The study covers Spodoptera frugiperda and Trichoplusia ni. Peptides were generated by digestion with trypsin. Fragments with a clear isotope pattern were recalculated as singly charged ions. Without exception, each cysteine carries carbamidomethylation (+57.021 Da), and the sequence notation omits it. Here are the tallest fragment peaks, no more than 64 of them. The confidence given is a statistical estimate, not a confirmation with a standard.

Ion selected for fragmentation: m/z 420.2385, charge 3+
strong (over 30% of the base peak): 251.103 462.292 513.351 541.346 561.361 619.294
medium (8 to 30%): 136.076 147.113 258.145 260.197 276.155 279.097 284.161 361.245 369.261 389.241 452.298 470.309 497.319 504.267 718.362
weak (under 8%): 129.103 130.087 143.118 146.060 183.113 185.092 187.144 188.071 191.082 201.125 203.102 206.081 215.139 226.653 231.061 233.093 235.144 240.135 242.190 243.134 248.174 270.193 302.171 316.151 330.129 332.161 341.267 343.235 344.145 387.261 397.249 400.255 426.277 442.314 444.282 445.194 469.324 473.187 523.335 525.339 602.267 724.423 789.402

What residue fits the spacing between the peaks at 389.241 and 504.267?
The gap comes to 115.026. The residue that fits is aspartate (D), residue mass 115.027.

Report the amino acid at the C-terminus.
Residue: lysine (K).

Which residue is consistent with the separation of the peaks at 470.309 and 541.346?
The separation is 71.037, consistent with alanine (A) at residue mass 71.037.

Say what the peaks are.
mz,ion
147.113,y1+ +K
276.155,y2+ +E
389.241,y3+ +I
504.267,y4+ +D
619.294,y5+ +N[+0.9840]
718.362,y6+ +V
789.402,y7+ +A
270.193,b2+ +RL
369.261,b3+ +V
470.309,b4+ +T
541.346,b5+ +A
129.103,y1-H2O+
130.087,y1-NH3+
258.145,y2-H2O+
602.267,y5-NH3+
452.298,b4-H2O+
226.653,b4-H2O++
523.335,b5-H2O+
341.267,a3+
442.314,a4+
513.351,a5+
183.113,internal VT-H2O
201.125,internal VT
215.139,internal IE-CO
231.061,internal N[+0.9840]D
243.134,internal IE
330.129,internal VN[+0.9840]D
344.145,internal N[+0.9840]DI
473.187,internal N[+0.9840]DIE

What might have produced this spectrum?
RLVTAVN[+0.9840]DIEK
Assignment confidence: 99%

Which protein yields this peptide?
arginine kinase (LOC118269617, A0A9R0DWE2, Spodoptera frugiperda), residues 286 to 296; number of other genes with the same peptide: 2.

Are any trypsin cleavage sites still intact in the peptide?
Number missed: 1, directly after R1.

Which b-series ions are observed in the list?
b2, b3, b4 and b5.

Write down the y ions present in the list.
y1, y2, y3, y4, y5, y6 and y7.